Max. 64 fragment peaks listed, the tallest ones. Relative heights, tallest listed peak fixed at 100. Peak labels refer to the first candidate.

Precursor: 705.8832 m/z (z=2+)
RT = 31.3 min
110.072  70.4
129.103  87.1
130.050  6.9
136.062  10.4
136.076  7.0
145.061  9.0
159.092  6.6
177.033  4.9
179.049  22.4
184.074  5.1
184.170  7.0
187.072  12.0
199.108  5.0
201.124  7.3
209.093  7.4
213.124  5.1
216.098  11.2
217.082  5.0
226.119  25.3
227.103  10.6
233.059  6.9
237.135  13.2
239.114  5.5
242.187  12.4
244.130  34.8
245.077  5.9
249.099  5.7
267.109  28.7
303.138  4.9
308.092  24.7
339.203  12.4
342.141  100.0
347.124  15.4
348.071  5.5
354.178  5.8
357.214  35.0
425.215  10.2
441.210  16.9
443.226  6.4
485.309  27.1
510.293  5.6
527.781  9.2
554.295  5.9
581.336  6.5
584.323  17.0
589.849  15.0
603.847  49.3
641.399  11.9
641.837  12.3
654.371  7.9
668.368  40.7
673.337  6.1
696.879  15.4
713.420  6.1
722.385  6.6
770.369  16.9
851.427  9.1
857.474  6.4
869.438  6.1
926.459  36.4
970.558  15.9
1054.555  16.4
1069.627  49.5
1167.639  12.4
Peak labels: y3+ +HEG 342.141, y4+ +V 441.210, y5+ +I 554.295, y7+ +SE 770.369, y8+ +V 869.438, y9+ +G 926.459, y10+ +K 1054.555, y10++ 527.781, y11+ +I 1167.639, y11++ 584.323, y12++ +D 641.837, b2+ +KD 244.130, b3+ +I 357.214, b4+ +K 485.309, b6+ +GV 641.399, b8+ +SE 857.474, b9+ +I 970.558, b10+ +V 1069.627, b11++ +H 603.847, b12++ +E 668.368, y2-H2O+ 187.072, y8-H2O+ 851.427, b2-H2O+ 226.119, b2-NH3+ 227.103, b3-H2O+ 339.203, precursor-H2O++ 696.879, internal-SE 217.082, internal-VH 237.135, internal-HE-CO 239.114, internal-IK 242.187, internal-HE-H2O 249.099, internal-HE 267.109, immonium H 110.072
Possible sequences:
#1 KDIKGVSEIVHEG, probability 0.99
Modified residues: none; Calculated mass: 1409.7514 Da; Cleavages seen: 11 of 12; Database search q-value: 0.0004; From protein: Fatty acid-binding protein, liver (Fabp1, P12710); Residues: 33-45; Species: Mus musculus; Precursor neutral mass: 1409.752 Da

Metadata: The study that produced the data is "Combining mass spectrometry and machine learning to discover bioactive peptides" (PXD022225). Species: Mus musculus. The samples were not digested with a protease. The method of fragmentation was HCD.